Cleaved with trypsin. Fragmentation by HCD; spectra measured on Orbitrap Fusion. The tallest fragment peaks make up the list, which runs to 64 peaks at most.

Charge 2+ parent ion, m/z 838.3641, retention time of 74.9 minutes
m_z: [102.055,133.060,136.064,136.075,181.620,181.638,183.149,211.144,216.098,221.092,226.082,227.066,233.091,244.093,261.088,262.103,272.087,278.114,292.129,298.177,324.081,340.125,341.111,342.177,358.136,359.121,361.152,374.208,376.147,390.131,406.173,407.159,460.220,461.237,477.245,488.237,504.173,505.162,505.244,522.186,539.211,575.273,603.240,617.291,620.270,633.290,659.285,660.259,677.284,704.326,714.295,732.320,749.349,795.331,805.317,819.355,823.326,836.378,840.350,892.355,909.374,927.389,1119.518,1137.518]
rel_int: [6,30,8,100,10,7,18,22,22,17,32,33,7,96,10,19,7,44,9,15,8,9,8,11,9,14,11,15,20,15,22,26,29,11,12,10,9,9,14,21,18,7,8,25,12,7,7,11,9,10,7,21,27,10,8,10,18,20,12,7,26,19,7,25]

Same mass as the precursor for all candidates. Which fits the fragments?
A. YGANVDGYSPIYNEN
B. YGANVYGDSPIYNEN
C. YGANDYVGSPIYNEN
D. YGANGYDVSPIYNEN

YGANVDGYSPIYNEN, listed as A.

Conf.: secure, 99%
Explained peaks: 133.060 is y1, 262.103 is y2, 376.147 is y3, 539.211 is y4, 749.349 is y6, 836.378 is y7, 221.092 is b2, 292.129 is b3, 406.173 is b4, 505.244 is b5, 620.270 is b6, 677.284 is b7, 840.350 is b8, 927.389 is b9, 1137.518 is b11, 244.093 is y2-18, 358.136 is y3-18, 359.121 is y3-17, 522.186 is y4-17, 732.320 is y6-17, 819.355 is y7-17, 603.240 is b6-17, 659.285 is b7-18, 660.259 is b7-17, 823.326 is b8-17, 909.374 is b9-18, 1119.518 is b11-18, 477.245 is a5, 183.149 is internal PI-28, 211.144 is internal PI, 278.114 is internal YN, 298.177 is internal SPI, 342.177 is internal GANV, 374.208 is internal PIY, 407.159 is internal YNE, 461.237 is internal YSPI, 617.291 is internal PIYNE, 102.055 is immonium E, 136.075 is immonium Y